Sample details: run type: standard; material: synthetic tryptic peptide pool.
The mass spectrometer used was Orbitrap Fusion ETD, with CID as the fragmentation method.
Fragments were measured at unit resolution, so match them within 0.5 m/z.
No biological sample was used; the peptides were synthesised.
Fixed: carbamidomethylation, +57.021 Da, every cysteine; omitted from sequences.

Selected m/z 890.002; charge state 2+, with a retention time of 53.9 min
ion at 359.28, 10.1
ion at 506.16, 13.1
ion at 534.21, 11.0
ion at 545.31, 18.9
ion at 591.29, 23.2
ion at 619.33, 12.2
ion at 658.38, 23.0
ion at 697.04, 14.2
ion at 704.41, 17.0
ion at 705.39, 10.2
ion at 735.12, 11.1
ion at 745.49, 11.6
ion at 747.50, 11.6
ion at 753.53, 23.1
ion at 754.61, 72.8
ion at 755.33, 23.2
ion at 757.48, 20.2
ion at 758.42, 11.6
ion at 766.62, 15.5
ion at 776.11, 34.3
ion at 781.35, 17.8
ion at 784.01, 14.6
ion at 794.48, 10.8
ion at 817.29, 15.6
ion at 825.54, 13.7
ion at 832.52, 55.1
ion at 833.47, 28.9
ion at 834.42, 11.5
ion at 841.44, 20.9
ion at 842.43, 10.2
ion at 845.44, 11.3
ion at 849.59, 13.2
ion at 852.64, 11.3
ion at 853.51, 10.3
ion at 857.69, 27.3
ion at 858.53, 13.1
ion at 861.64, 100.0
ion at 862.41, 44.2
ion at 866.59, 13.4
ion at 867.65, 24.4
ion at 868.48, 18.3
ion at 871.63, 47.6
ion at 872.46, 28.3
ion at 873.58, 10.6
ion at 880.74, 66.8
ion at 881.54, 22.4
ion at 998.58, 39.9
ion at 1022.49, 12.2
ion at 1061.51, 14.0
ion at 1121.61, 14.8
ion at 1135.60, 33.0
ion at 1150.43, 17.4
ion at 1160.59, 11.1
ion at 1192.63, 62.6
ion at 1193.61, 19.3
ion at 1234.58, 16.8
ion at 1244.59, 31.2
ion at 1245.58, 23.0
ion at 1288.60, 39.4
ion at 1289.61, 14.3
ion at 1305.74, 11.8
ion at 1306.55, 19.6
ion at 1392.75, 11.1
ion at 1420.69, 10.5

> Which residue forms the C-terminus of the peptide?
Arginine, written R.

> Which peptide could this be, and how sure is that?
* DLGTSLGHLQVLWLAR - 99%

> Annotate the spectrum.
y3 +LAR 359.28, y4 +W 545.31, y5 +L 658.38, y6 +V 757.48, y8 +LQ 998.58, y9 +H 1135.60, y10 +G 1192.63, y11 +L 1305.74, y12 +S 1392.75, y12 2+ 697.04, y13 2+ +T 747.50, y14 2+ +G 776.11, y15 2+ +L 832.52, b8 781.35, b10 +LQ 1022.49, b11 +V 1121.61, b12 +L 1234.58, b13 +W 1420.69, precursor-H2O 2+ 880.74, y6 isotope 758.42, y10 isotope 1193.61